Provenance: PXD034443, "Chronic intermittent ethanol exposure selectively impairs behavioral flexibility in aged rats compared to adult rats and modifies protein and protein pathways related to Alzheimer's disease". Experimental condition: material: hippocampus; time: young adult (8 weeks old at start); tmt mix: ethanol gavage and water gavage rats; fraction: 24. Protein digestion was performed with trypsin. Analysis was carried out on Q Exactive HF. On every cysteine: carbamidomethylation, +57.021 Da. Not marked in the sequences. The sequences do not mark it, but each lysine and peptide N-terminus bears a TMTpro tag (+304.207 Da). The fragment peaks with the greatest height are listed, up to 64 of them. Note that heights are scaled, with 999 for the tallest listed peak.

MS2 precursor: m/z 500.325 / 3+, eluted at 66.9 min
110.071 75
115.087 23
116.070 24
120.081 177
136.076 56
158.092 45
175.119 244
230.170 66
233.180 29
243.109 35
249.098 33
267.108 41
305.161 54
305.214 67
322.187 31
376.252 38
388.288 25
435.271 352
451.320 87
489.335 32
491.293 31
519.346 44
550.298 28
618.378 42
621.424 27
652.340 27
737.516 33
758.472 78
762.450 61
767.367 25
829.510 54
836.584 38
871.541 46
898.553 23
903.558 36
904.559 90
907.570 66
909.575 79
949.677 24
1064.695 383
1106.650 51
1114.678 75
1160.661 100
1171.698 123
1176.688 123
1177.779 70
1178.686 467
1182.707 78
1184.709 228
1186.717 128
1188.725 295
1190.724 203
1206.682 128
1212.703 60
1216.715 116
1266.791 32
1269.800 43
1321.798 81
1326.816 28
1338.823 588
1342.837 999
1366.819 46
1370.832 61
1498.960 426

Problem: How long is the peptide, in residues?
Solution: 7 residues in total.

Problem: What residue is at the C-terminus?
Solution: R, that is, arginine.

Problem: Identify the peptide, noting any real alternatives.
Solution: KVLDIFR (very strong, 99%)

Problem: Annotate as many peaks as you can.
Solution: prec at 1498.960, b4 at 1064.695, y3 at 435.271, y1 at 175.119, immonium F at 120.081, b5 at 1177.779, tag ion at 305.214, y6 at 762.450, y2-NH3 at 305.161, y1-NH3 at 158.092, b2 at 836.584, b1 at 737.516, y2 at 322.187, y4 at 550.298, b3 at 949.677

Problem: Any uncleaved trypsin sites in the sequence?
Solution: No cut occurred after K1, so the count is 1.

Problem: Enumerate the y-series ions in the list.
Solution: y1, y2, y3, y4 and y6.

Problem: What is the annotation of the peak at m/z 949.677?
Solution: For m/z 949.677, the assignment is b3: the first 3 residues (KVL), charge 1+.